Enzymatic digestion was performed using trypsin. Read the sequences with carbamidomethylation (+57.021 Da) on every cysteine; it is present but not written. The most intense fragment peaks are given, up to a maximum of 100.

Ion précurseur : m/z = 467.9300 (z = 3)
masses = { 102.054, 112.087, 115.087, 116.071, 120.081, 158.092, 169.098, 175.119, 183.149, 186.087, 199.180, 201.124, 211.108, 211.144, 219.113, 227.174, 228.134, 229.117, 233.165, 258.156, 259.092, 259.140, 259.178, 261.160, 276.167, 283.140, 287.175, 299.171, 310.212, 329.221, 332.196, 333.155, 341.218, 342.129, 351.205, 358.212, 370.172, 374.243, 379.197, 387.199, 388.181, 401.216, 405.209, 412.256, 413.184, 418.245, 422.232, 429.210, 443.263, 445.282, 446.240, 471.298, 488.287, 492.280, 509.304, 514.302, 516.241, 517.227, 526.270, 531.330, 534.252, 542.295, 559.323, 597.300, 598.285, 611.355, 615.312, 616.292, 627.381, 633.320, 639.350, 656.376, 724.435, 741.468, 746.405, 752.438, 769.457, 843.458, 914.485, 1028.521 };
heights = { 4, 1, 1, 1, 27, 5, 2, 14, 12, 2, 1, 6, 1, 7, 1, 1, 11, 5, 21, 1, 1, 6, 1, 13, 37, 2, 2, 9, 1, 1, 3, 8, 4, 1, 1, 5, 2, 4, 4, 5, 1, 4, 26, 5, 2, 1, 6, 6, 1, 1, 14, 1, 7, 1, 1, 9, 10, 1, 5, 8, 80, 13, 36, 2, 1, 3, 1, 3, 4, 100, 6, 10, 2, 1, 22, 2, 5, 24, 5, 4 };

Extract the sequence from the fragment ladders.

The precursor has m/z 467.9300 and charge 3+, which gives a neutral mass of 1400.768 Da.

The y ladder begins at 19.018 (water plus a proton) and is read from the C-terminus:
y1 175.119: +156.101 = R
y2 276.167: +101.048 = T
y3 405.209: +129.042 = E
y4 534.252: +129.043 = E
y5 633.320: +99.068 = V
y6 746.405: +113.085 = L/I
y7 843.458: +97.053 = P
Gap from the last y ion to MH+: 558.32 = a gap, not read here

b series read N-terminus first; origin at a proton (1.007):
b2 261.160: +260.153 = tentatively F + L/I, order unknown
b3 374.243: +113.083 = L/I
b4 488.287: +114.044 = N
b5 559.323: +71.036 = A
b6 656.376: +97.053 = P
b7 769.457: +113.081 = L/I

What the steps support is (260.153 Da)LNAPLVEETR; they leave the rest open. L stands for leucine or isoleucine, which have the same mass.

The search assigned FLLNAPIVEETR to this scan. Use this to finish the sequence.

Gap 260.153 -> FL (260.152)
Its calculated mass is 1400.766 Da, and the precursor gives 1400.768.

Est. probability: 0.99
Matched peaks:
102.054: imm E
112.087: imm R-NH3
120.081: imm F
158.092: y1-NH3
169.098: internal-AP
175.119: y1
183.149: internal-PI-CO
186.087: internal-NA
199.180: internal-LL-CO
201.124: internal-VE-CO
211.108: internal-VE-H2O
211.144: internal-PI
227.174: internal-LL
228.134: internal-LN
229.117: internal-VE
233.165: a2
258.156: y2-H2O
259.092: internal-EE
259.140: y2-NH3
261.160: b2
276.167: y2
283.140: internal-NAP
299.171: internal-LNA
310.212: internal-PIV
341.218: internal-LLN
374.243: b3
387.199: y3-H2O
388.181: y3-NH3
405.209: y3
412.256: internal-LLNA
422.232: y7^2
488.287: b4
516.241: y4-H2O
517.227: y4-NH3
531.330: a5
534.252: y4
542.295: b5-NH3
559.323: b5
615.312: y5-H2O
616.292: y5-NH3
633.320: y5
639.350: b6-NH3
656.376: b6
741.468: a7
746.405: y6
752.438: b7-NH3
769.457: b7
843.458: y7